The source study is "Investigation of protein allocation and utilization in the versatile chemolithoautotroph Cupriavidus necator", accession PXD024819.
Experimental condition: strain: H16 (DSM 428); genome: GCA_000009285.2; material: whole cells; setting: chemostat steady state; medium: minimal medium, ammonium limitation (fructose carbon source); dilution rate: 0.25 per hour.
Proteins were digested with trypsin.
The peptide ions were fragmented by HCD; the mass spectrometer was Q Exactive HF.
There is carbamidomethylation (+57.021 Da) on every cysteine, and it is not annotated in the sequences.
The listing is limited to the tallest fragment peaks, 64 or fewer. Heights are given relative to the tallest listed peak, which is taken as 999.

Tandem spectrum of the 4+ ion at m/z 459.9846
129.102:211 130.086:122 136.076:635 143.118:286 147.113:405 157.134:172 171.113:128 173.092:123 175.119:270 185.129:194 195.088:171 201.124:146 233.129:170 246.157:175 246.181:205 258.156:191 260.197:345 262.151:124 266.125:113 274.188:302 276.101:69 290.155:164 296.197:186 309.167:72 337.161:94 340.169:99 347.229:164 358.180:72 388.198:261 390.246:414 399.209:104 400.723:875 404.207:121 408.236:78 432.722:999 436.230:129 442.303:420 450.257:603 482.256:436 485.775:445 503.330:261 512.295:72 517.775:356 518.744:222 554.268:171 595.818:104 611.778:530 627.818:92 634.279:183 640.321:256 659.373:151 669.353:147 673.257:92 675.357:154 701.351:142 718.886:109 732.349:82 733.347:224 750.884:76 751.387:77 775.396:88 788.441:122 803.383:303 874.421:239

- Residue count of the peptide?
  Length: 17 residues.

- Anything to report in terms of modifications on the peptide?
  Yes, namely oxidation on M14.

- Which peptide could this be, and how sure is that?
  * AAGHVFGYAVGLDM[Oxidation]TRR | 99%

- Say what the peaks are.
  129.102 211 ?
130.086 122 ?
136.076 635 imm Y
143.118 286 ?
147.113 405 ?
157.134 172 ?
171.113 128 ?
173.092 123 ?
175.119 270 y1
185.129 194 ?
195.088 171 ?
201.124 146 ?
233.129 170 ?
246.157 175 ?
246.181 205 ?
258.156 191 y4-CH4SO^2
260.197 345 ?
262.151 124 ?
266.125 113 internal AGH
274.188 302 ?
276.101 69 ?
290.155 164 y4^2
296.197 186 ?
309.167 72 a4
337.161 94 b4
340.169 99 ?
347.229 164 ?
358.180 72 ?
388.198 261 ?
390.246 414 ?
399.209 104 ?
400.723 875 y7-CH4SO^2
404.207 121 y6^2
408.236 78 a5
432.722 999 y7^2
436.230 129 b5
442.303 420 ?
450.257 603 y8-CH4SO^2
482.256 436 y8^2
485.775 445 y9-CH4SO^2
503.330 261 ?
512.295 72 ?
517.775 356 y9^2
518.744 222 ?
554.268 171 ?
595.818 104 y11-CH4SO^2
611.778 530 ?
627.818 92 y11^2
634.279 183 ?
640.321 256 b7
659.373 151 ?
669.353 147 y12-CH4SO^2
673.257 92 ?
675.357 154 ?
701.351 142 y12^2
718.886 109 y13-CH4SO^2
732.349 82 ?
733.347 224 ?
750.884 76 y13^2
751.387 77 y13^2 13C
775.396 88 ?
788.441 122 ?
803.383 303 b8
874.421 239 b9